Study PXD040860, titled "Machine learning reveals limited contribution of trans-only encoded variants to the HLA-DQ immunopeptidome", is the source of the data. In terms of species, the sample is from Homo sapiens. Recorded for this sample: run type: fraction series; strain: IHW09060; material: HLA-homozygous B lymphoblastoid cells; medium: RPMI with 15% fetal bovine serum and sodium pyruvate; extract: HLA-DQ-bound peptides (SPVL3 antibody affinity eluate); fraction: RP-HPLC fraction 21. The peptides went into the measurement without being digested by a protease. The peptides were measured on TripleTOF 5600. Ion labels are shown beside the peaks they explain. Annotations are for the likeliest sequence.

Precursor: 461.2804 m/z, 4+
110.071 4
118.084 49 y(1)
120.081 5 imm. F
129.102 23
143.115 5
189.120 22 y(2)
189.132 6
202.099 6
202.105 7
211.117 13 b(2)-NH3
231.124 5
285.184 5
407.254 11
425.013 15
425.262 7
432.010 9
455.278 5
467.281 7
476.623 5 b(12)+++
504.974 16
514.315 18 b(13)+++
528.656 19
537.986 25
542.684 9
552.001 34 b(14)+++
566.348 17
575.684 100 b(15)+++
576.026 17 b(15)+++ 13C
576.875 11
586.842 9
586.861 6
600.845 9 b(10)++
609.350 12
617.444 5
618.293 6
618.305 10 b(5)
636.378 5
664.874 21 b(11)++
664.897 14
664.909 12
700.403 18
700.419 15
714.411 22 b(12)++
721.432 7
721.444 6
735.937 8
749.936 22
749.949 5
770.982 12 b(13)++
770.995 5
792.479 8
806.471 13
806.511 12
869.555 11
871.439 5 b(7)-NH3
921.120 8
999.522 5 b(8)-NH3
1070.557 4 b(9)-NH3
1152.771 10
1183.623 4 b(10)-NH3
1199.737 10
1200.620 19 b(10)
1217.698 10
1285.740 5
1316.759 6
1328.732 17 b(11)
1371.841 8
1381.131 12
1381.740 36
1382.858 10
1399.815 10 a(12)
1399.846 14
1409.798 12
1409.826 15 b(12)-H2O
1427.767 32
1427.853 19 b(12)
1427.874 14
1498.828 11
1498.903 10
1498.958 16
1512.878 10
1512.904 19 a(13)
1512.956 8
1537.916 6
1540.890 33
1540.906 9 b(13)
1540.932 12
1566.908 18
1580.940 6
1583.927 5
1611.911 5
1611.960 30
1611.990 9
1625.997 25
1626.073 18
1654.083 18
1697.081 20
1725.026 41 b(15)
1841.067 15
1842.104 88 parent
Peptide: ARNFERNKAIKVIIAV - good
Elemental formula: C83H144N26O21
Mass error: -4.0 ppm
Share of listed intensity explained: 40%
Bonds covered: 7 of 15
From protein: C-C chemokine receptor type 7 (CCR7, P32248)
Taxon: Homo sapiens